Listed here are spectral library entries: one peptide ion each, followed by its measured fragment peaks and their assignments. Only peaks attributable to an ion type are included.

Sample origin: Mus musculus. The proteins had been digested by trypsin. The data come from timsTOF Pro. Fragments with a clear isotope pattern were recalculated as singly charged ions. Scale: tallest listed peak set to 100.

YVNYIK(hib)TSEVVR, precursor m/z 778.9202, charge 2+
235.141[4.83] a2;
443.754[5.96] y7-H2O²⁺;
502.301[8.72] y4;
512.253[2.79] a4;
528.283[3.27] b8²⁺;
540.241[3.33] b4;
589.324[19.63] y5;
592.798[8.51] b9²⁺;
653.326[9.15] b5;
690.379[40.21] y6;
867.465[5.25] b6;
904.515[49.83] y7;
951.479[6.39] b7-NH3;
968.517[2.74] b7;
1017.588[29.69] y8;
1180.656[3.96] y9;
1184.590[2.45] b9;
1294.702[32.84] y10;
1556.837[100.00] parent
Reliability: 0.90